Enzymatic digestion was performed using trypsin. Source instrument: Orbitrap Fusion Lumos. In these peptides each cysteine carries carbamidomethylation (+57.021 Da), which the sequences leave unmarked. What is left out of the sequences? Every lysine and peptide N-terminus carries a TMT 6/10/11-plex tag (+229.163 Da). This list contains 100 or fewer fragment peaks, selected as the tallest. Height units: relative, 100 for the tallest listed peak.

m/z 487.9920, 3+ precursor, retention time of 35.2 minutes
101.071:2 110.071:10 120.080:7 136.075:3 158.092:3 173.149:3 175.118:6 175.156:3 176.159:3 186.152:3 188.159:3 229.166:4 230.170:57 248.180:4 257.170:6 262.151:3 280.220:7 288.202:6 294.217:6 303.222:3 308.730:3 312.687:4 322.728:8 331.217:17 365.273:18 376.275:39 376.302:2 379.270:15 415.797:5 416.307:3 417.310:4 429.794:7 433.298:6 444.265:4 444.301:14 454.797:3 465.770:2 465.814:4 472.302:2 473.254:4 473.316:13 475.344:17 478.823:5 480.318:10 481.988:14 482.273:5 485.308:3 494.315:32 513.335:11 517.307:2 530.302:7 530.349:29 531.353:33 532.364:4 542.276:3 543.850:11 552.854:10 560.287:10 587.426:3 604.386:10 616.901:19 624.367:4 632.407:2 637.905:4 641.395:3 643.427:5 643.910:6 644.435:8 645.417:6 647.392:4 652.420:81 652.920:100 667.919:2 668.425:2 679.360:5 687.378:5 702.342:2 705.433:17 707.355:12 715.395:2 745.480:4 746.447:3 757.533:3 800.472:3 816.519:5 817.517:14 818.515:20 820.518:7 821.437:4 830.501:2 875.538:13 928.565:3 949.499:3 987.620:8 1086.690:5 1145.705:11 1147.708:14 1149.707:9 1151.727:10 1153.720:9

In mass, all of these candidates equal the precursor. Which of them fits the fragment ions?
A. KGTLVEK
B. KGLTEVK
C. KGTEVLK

Answer B: KGLTEVK.

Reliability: 99%
Assignments: 230.170 whole tag; 294.217 b1²⁺; 322.728 b2²⁺; 376.275 y1; 379.270 b3²⁺; 429.794 b4²⁺; 475.344 y2; 481.988 precursor-H2O³⁺; 485.308 b5-H2O²⁺; 494.315 b5²⁺; 543.850 b6²⁺; 587.426 b1; 604.386 y3; 705.433 y4; 757.533 b3; 818.515 y5; 875.538 y6; 987.620 b5; 1086.690 b6